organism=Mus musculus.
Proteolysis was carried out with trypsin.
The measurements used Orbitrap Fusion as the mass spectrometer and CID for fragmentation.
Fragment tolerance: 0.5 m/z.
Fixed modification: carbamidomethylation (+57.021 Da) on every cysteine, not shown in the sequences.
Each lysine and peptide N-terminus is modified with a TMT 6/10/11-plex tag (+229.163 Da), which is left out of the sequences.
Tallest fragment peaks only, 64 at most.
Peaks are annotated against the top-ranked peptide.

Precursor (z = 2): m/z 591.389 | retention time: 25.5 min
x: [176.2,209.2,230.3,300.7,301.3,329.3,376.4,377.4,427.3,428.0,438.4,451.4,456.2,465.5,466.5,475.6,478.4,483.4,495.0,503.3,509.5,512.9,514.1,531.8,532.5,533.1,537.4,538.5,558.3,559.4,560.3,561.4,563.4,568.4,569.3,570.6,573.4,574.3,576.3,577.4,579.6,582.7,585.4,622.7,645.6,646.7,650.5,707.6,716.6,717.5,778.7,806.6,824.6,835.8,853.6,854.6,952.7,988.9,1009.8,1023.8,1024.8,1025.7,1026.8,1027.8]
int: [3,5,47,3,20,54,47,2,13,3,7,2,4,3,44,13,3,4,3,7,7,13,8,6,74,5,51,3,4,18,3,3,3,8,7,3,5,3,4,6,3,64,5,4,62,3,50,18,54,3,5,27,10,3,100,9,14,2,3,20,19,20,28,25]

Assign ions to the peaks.
376.4 [y1+], 475.6 [y2+], 532.5 [y3+], 645.6 [y4+], 716.6 [y5+], 853.6 [y6+], 427.3 [y6++], 329.3 [b1+], 466.5 [b2+], 537.4 [b3+], 650.5 [b4+], 707.6 [b5+], 806.6 [b6+], 301.3 [a1+], 438.4 [a2+], 509.5 [a3+], 582.7 [prec-H2O++], 377.4 [y1+ isotope], 538.5 [b3+ isotope], 646.7 [y4+ isotope], 717.5 [y5+ isotope], 854.6 [y6+ isotope]

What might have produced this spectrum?
VHAIGVK
Confidence: 99%

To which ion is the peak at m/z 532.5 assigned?
Peak m/z 532.5 -> y3+: the last 3 residues (GVK), charge 1+.